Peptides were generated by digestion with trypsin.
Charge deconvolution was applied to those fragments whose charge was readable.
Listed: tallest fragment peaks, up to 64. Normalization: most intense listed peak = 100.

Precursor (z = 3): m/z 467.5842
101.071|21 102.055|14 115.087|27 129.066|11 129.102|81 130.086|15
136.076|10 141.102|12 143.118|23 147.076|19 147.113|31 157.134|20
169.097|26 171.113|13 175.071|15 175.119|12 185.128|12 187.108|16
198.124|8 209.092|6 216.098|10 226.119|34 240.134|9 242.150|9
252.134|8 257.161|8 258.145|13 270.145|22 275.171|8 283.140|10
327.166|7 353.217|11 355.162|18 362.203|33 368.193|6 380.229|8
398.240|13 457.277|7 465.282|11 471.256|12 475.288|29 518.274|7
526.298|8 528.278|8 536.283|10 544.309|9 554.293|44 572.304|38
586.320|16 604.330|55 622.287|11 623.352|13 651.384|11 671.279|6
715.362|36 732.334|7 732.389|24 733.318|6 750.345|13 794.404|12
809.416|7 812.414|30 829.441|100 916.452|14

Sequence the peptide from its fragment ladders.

A neutral mass of 1399.731 Da follows from the precursor at m/z 467.5842 with charge 3+.

In the y series, reading runs from the C-terminus and begins at water plus a proton (19.018):
y1 147.113: +128.095 = K
y2 275.171: +128.058 = Q
y3 362.203: +87.032 = S
y4 475.288: +113.085 = L/I
y5 604.330: +129.042 = E
y6 732.389: +128.059 = Q
y7 829.441: +97.052 = P
Delta (MH+ - last y): 571.30 = an unresolved gap

b ladder as read from the N-terminus, with a proton (1.007) as the base:
b2 175.071: +174.064 = a mass that would fit S + S
b? 471.256: +296.185 = an unresolved gap
b? 572.304: +101.048 = T

That gives [174.064 Da][296.185 Da]TPQELSQK; these steps do not settle the rest. I and L are not distinguished.

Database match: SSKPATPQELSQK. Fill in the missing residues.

174.064 = SS (calculated 174.064)
296.185 = KPA (calculated 296.185)
The whole peptide comes to 1399.731 Da, against 1399.731 measured.

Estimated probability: 99%
Fragment ions: Imm-Q (101.071) | Imm-E (102.055) | y1-H2O (129.102) | y1-NH3 (130.086) | int. PA-CO (141.102) | a2 (147.076) | y1 (147.113) | int. PA (169.097) | b2 (175.071) | int. PQ-CO (198.124) | int. SQ (216.098) | int. PQ (226.119) | int. PAT-H2O (252.134) | y2-H2O (257.161) | y2-NH3 (258.145) | int. PAT (270.145) | y2 (275.171) | int. TPQ (327.166) | int. PQE (355.162) | y3 (362.203) | int. KPAT (398.240) | y4-H2O (457.277) | b5 (471.256) | y4 (475.288) | a6 (544.309) | b6-H2O (554.293) | b6 (572.304) | y5-H2O (586.320) | y5 (604.330) | y6-NH3 (715.362) | y6 (732.389) | y7-NH3 (812.414) | y7 (829.441)